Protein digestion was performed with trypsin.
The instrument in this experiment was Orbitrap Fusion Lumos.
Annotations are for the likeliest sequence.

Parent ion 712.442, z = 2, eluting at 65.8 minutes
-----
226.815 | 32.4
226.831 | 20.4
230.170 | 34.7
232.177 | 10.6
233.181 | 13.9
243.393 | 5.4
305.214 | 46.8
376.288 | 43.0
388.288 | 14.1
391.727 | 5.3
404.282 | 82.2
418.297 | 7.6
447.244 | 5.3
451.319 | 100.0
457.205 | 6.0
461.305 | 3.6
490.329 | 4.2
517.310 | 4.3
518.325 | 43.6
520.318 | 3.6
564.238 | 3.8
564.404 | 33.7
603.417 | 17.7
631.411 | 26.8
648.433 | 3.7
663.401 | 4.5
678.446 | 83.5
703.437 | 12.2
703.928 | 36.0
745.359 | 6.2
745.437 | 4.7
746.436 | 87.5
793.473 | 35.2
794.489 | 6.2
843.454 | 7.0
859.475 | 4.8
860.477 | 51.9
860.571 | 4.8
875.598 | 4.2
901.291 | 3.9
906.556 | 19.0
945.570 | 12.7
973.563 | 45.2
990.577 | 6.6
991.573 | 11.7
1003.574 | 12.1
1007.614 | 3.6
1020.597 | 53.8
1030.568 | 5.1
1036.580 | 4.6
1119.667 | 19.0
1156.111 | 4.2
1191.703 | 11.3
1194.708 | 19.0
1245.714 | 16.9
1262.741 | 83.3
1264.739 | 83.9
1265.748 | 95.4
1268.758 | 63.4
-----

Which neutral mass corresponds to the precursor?
1422.869 Da. Working: subtract the proton mass 1.00728 from the m/z, then multiply by 2.

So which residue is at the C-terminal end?
Lysine (K).

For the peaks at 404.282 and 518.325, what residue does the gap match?
Gap: 114.043 | Match: asparagine (N) | Residue mass: 114.043

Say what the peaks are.
451.319 [y1], 564.404 [y2], 678.446 [y3], 793.473 [y4], 906.556 [y5], 1020.597 [y6], 404.282 [b1], 518.325 [b2], 631.411 [b3], 746.436 [b4], 860.477 [b5], 973.563 [b6], 1003.574 [y6-NH3], 843.454 [b5-NH3], 376.288 [a1], 490.329 [a2], 603.417 [a3], 945.570 [a6], 703.437 [precursor-H2O^2], 703.928 [precursor-NH3^2], 457.205 [int NLDN], 305.214 [cleaved tag]

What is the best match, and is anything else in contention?
(+304.21)-VNLDNLK(+304.21) [confident]

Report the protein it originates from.
Pkn protein (pkn, Q6MIK7), residues 373 to 379.

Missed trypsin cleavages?
No.